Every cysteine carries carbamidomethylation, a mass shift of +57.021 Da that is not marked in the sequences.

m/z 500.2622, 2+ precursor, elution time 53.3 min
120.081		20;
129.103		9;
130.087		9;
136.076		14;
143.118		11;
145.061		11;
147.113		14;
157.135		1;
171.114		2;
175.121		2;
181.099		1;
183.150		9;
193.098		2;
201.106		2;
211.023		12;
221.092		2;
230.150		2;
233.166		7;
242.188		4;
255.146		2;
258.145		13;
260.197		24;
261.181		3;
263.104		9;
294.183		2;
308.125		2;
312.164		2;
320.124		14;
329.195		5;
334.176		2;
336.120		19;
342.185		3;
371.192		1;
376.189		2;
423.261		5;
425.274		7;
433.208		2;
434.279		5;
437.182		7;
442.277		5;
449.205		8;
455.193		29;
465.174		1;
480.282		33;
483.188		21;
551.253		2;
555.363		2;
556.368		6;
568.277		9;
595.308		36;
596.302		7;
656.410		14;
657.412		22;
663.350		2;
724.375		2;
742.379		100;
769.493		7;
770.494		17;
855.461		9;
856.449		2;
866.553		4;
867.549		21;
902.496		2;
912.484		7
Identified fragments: 147.113 [y_1+ +K], 260.197 [y_2+ +I], 423.261 [y_3+ +Y], 480.282 [y_4+ +G], 595.308 [y_5+ +D], 742.379 [y_6+ +F], 855.461 [y_7+ +I], 912.484 [y_8+ +G], 145.061 [b_2+ +SG], 258.145 [b_3+ +I], 129.103 [y_1-H2O+], 130.087 [y_1-NH3+], 242.188 [y_2-H2O+], 724.375 [y_6-H2O+], 230.150 [a_3+], 143.118 [internal GI-CO], 171.114 [internal GI], 193.098 [internal GY-CO], 221.092 [internal GY], 263.104 [internal FD], 320.124 [internal FDG], 334.176 [internal GYI], 336.120 [internal DGY], 376.189 [internal IFD], 433.208 [internal GIFD], 449.205 [internal DGYI], 483.188 [internal FDGY], 120.081 [imm(F)], 136.076 [imm(Y)]
Top candidate: SGIFDGYIK - 0.99
Modifications: none; Molecular formula: C47H70N10O14; Calculated mass: 998.5073 Da; Intensity explained: 64%; Cleavages seen: 8 of 8; Taxon: Brucella abortus; Order taken from the database: none
Looks chimeric with: MPLTLIGPR, charge 2, m/z 499.30; its peaks: 175.121 [y_1+], 329.195 [y_3+], 342.185 [b_3+], 442.277 [y_4+], 555.363 [y_5+], 656.410 [y_6+], 769.493 [y_7+], 866.553 [y_8+]

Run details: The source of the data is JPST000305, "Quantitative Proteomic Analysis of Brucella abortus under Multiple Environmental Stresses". The sample derives from Brucella abortus. Sample details: strain: 104-M; material: cells. Peptides were produced with trypsin as the protease. The mass spectrometer used for acquisition was Q Exactive.